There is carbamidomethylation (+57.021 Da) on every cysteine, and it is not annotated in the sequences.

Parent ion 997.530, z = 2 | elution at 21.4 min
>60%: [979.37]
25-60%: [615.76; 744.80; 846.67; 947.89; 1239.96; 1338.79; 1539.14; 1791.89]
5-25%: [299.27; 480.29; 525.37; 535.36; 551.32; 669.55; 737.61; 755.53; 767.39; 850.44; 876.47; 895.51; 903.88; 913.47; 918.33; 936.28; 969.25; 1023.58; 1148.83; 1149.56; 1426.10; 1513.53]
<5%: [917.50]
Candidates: {"IGADVLSVYETPGFGLLDK": "90%"}
Monoisotopic mass: 1993.0408 Da
Matched intensity: 40%
Cleavages seen: 6 of 18
From protein: Eukaryotic translation initiation factor 3 subunit B (eIF3-S9, Q1HDZ5)
Protein positions: 317-335
Order not fixed by the main ion series: I1-V5, Y9-E10, P12-K19
Labelled peaks: y14 1539.14; y8 846.67; y11 1239.96; y9 947.89; y12 1338.79; b11 1148.83; y17-H2O++ 903.88; b6-H2O 551.32; b8 755.53; b8-H2O 737.61; y13 1426.10

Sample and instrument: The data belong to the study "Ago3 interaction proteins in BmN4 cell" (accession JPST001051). Taxonomy: Bombyx mori. Experimental condition: strain: BmN4; material: cell lysate; extract: anti-Ago3 immunoprecipitate. Enzyme: trypsin. Acquisition details: instrument LTQ Orbitrap Velos, fragmentation CID. Fragment tolerance: 0.5 m/z.